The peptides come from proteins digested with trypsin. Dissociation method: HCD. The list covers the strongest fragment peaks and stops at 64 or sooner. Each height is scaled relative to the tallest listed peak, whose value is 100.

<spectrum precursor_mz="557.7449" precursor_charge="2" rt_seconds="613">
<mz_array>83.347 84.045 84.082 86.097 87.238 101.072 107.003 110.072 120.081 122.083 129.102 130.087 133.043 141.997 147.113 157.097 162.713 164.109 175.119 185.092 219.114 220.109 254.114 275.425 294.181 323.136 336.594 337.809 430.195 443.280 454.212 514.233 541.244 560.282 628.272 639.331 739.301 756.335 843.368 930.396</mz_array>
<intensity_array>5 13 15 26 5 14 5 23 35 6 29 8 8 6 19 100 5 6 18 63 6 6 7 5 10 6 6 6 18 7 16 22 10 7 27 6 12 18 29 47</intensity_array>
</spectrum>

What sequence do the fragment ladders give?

The precursor, m/z 557.7449 with charge state 2+, has neutral mass 1113.475 Da.

y series from the C-terminal end, starting value H2O + H+ (19.018):
y1 147.113: +128.095 = K
y2 294.181: +147.068 = F
y3 454.212: +160.031 = C(+57.02)
y4 541.244: +87.032 = S
y5 628.272: +87.028 = S
y6 756.335: +128.063 = Q
y7 843.368: +87.033 = S
y8 930.396: +87.028 = S
Intact peptide (MH+) less the final y ion: 184.09 = maybe P + S; order not shown

These singly charged ions give only part of the sequence: {184.09}SSQSSC[Carbamidomethyl]FK.

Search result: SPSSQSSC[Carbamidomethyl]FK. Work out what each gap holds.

184.09 Da is SP, whose residues add up to 184.085.
Calculated mass 1113.476 Da; observed 1113.475 Da.

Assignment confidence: very strong, 99%
Annotation: 157.10 -> a2 | 185.09 -> b2 | 930.40 -> y8 | 120.08 -> imm. F | 843.37 -> y7 | 129.10 -> y1-H2O | 628.27 -> y5 | 514.23 -> y9^2+ | 147.11 -> y1 | 756.34 -> y6 | 454.21 -> y3 | 84.08 -> imm. K-NH3 | 101.07 -> imm. Q | 84.05 -> imm. Q-NH3 | 739.30 -> y6-NH3 | 541.24 -> y4 | 294.18 -> y2 | 130.09 -> y1-NH3 | 133.04 -> imm. C(cam) | 254.11 -> b3-H2O